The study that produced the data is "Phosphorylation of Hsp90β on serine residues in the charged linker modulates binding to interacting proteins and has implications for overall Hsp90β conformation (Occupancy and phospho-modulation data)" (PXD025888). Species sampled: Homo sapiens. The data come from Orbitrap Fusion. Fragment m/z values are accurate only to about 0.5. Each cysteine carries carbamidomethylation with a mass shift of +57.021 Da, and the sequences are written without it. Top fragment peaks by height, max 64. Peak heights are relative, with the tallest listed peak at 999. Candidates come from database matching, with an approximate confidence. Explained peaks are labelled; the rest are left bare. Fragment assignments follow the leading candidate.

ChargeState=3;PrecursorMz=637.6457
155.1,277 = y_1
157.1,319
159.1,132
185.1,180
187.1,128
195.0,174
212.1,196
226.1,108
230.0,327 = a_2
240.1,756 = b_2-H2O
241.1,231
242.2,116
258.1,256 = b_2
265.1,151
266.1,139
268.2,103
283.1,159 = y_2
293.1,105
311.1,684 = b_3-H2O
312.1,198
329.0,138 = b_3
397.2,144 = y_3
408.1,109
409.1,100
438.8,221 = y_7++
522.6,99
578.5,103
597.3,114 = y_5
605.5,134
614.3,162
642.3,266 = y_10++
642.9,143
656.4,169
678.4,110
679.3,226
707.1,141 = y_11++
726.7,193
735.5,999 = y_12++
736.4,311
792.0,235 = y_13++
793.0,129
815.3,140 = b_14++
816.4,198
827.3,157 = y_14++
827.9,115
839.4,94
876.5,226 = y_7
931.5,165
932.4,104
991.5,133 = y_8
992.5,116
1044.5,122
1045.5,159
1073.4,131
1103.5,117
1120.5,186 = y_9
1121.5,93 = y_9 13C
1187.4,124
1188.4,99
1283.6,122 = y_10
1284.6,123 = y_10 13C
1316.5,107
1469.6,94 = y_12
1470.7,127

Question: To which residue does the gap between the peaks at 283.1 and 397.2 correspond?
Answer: Taking the difference yields 114.1, in agreement with asparagine (N), residue mass 114.0.

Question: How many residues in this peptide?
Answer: Its length is 16 residues.

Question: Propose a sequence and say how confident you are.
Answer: {"EQAIGEYEDLR[Label:13C(6)15N(4)]AENQK[Label:13C(6)15N(2)]": "99%"}

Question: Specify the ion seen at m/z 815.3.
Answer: Assignment for m/z 815.3: b_14++, i.e. the first 14 residues (EQAIGEYEDLRAEN), charge 2+.

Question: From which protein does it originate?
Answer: Shootin-1 (SHTN1, A0MZ66), residues 18 to 33.

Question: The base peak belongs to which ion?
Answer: Ion: y_12++. m/z: 735.5. Corresponds to the last 12 residues (GEYEDLRAENQK), charge 2+.

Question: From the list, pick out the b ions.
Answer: b2, b3 and b14.